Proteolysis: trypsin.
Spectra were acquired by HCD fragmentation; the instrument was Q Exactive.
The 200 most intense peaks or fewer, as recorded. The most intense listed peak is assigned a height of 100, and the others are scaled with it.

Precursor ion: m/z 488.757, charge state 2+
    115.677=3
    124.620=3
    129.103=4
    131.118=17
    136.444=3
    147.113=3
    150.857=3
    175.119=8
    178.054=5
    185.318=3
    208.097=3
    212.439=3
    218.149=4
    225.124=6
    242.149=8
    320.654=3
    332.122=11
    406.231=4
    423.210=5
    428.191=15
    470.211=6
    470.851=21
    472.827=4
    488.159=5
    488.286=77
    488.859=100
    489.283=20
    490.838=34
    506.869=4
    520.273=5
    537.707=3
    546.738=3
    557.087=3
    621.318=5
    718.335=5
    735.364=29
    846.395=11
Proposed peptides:
1. LQNTNSTAK, almost certain
PTMs: none | Monoisotopic mass: 975.4985 Da | Matched intensity: 19% | Cleavages seen: 6 of 8 | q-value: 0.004
Peaks accounted for:
* 147.113 = y1
* 218.149 = y2
* 406.231 = y4
* 520.273 = y5
* 621.318 = y6
* 735.364 = y7
* 242.149 = b2
* 129.103 = y1-H2O
* 718.335 = y7-NH3
* 846.395 = y8-NH3
* 423.210 = y8-H2O++
* 225.124 = b2-NH3